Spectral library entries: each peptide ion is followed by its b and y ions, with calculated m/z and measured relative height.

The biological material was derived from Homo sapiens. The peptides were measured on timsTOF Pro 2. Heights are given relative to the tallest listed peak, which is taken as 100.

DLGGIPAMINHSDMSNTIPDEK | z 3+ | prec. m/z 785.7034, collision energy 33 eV
229.12 19 b2
276.16 38 y2
343.16 85 b4
456.25 34 b5
488.24 61 y4
702.37 53 y6
800.87 30 y14++
816.41 31 y7
903.44 14 y8
950.43 100 y17++
1034.48 58 y9
1035.49 55 y19++
1064.00 41 y20++

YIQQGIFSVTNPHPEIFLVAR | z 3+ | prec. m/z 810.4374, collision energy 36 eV
277.15 20 b2
345.22 26 y3
405.21 25 b3
472.78 47 y8++
533.27 80 b4
589.84 100 y10++
590.29 25 b5
697.38 34 y12++
703.38 37 b6
718.46 38 y6
743.38 26 b13++
746.92 34 y13++
790.43 45 y14++
850.45 9 b7
863.97 31 y15++
920.51 22 y16++
937.48 16 b8
944.56 54 y8
949.02 47 y17++
1013.05 23 y18++
1036.55 20 b9
1077.08 19 y19++
1081.62 28 y9
1178.67 39 y10

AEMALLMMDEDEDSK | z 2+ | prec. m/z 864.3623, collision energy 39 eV
332.13 53 b3
403.16 61 b4
478.21 55 y4
516.25 63 b5
629.33 76 b6
722.28 58 y6
760.37 100 b7
837.31 100 y7
968.35 61 y8
1099.39 66 y9

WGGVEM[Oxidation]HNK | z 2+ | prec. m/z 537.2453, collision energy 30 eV
244.11 78 b2
398.21 22 y3
529.24 96 b5
545.25 94 y4
674.29 71 y5
830.38 24 y7
887.40 100 y8

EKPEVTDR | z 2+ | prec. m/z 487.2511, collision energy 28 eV
290.15 12 y2
391.19 8 y3
490.26 8 y4
619.30 13 y5
716.36 100 y6

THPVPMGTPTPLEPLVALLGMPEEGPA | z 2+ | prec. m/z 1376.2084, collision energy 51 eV
599.27 100 y6
730.31 12 y7
787.33 13 y8
821.40 26 b8
900.41 38 y9

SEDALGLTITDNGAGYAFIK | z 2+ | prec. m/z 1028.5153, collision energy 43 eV
260.20 47 y2
332.11 48 b3
403.15 47 b4
407.27 28 y3
478.30 32 y4
516.23 100 b5
573.25 76 b6
641.37 37 y5
686.34 48 b7
698.39 16 y6
769.42 96 y7
787.38 28 b8
826.45 63 y8
900.47 28 b9
940.49 13 y9
1001.51 56 b10
1055.52 51 y10
1156.56 31 y11
1269.65 33 y12
1370.70 35 y13
1540.80 35 y15

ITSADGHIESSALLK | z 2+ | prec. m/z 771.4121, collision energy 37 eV
215.14 88 b2
260.20 83 y2
373.21 53 b4
373.28 100 y3
545.26 36 b6
618.38 83 y6
682.32 41 b7
747.42 62 y7
860.51 43 y8
924.44 45 b9
997.57 36 y9
1169.54 52 b12

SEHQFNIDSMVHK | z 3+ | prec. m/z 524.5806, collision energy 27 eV
284.17 63 y2
354.14 14 b3
358.67 39 y6++
372.16 63 b6++
383.24 23 y3
415.22 39 y7++
428.70 12 b7++
472.24 27 y8++
482.20 45 b4
514.28 35 y4
601.31 100 y5
609.80 26 y10++
629.27 60 b5
678.33 22 y11++
713.31 20 b12++
716.34 63 y6
743.31 28 b6
829.42 18 y7
856.39 5 b7
943.47 23 y8
971.42 5 b8
1090.54 7 y9

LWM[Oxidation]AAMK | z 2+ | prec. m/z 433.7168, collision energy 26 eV
278.15 7 y2
300.17 30 b2
349.19 37 y3
420.23 91 y4
447.21 26 b3
567.26 100 y5
589.28 13 b5
753.34 70 y6

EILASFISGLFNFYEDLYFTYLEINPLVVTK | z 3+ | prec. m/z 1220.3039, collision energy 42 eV
243.13 53 b2
248.16 70 y2
347.23 91 y3
356.22 62 b3
427.26 67 b4
446.30 53 y4
514.29 92 b5
656.43 61 y6
661.36 34 b6
770.48 83 y7
774.44 66 b7
850.47 41 y14++
861.47 16 b8
883.56 64 y8
918.49 38 b9
1012.60 33 y9
1031.58 39 b10
1110.58 80 y18++
1125.69 20 y10
1292.69 31 b12
1389.80 100 y12
1439.76 50 b13

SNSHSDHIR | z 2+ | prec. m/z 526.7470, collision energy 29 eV
288.20 50 y2
425.26 59 y3
426.17 53 b4
540.29 48 y4
627.32 100 y5
628.23 24 b6
764.38 40 y6
765.29 11 b7
851.41 26 y7

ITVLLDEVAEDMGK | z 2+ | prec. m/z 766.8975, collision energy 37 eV
215.14 24 b2
314.21 60 b3
427.29 100 b4
450.20 19 y4
579.24 61 y5
650.28 34 y6
655.40 70 b6
749.35 72 y7
878.39 52 y8
993.42 81 y9
1106.50 40 y10
1318.66 60 y12